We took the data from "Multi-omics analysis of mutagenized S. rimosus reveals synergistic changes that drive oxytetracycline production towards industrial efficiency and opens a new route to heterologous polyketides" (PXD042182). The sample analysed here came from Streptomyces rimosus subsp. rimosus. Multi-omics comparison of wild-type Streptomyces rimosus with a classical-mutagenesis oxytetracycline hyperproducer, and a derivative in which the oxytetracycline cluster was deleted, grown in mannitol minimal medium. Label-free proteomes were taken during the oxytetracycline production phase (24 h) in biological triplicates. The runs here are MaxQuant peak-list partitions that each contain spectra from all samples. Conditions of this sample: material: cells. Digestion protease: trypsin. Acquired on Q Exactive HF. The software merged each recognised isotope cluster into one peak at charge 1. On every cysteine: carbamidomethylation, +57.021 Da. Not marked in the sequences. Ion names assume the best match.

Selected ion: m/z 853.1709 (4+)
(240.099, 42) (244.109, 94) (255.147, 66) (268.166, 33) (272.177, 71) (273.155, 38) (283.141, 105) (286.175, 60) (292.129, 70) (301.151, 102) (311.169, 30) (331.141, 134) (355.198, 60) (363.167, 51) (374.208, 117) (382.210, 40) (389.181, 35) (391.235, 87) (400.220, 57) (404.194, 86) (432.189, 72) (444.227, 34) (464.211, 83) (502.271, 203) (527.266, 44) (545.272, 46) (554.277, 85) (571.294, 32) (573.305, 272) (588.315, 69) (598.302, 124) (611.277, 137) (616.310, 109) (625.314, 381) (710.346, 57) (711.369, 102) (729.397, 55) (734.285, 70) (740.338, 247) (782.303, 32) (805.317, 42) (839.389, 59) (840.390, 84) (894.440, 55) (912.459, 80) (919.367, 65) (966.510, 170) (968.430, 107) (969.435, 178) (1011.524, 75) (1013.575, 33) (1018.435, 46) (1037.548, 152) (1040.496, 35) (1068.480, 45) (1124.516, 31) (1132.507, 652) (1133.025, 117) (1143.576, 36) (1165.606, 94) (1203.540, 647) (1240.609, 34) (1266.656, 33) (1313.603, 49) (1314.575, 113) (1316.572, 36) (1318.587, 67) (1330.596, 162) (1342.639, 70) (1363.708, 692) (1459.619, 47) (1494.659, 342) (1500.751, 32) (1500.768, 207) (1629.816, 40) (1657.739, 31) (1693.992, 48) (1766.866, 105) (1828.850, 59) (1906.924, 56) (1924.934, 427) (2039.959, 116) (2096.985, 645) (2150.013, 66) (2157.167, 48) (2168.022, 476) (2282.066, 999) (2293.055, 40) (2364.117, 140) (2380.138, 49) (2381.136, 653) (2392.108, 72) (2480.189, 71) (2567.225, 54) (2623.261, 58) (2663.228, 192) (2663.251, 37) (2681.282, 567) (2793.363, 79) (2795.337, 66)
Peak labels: y(4) at 554.28, y(5) +A at 625.31, y(6) +D at 740.34, y(8) +LL at 966.51, y(9) +A at 1037.55, y(10) +Q at 1165.61, y(11) +T at 1266.66, y(12) +P at 1363.71, y(13) +H at 1500.77, y(14) +E at 1629.82, y(15) +H at 1766.87, y(17) +GT at 1924.93, y(18) +D at 2039.96, y(19) +G at 2096.99, y(20) +A at 2168.02, y(21) +N at 2282.07, y(22) +V at 2381.14, y(23) +V at 2480.19, y(23)^2+ at 1240.61, y(24) +S at 2567.23, y(26) +GG at 2681.28, y(26)^3+ at 894.44, b(3) +LAT at 286.18, b(6) +SGW at 616.31, b(7) +I at 729.40, y(17)-H2O at 1906.92, y(20)-H2O at 2150.01, y(21)-NH3^2+ at 1133.03, y(22)-NH3 at 2364.12, y(26)-H2O at 2663.25, b(3)-H2O at 268.17, b(4)-H2O at 355.20, b(6)-H2O at 598.30, b(10)-H2O at 912.46, b(11)-H2O at 1011.52, a(6) at 588.32, internal GW at 244.11, internal TQA-H2O at 283.14, internal TQA at 301.15, internal SGW at 331.14, internal SVVN at 400.22, internal TSGW at 432.19, internal SGWI at 444.23
Best hit: LATSGWIGGSVVNAGDGTHEHPTQALLDAFTMR
Probability: 99%
Mods: none
Formula: C148H229N43O48S
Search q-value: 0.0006
Protein: Aspartate carbamoyltransferase (pyrB, A0ABY3ZA94)
Species: Streptomyces rimosus
Neutral mass: 3408.654 Da
Order not shown by the fragments: L1-T3, S4-W6, G17-T18, F30-R33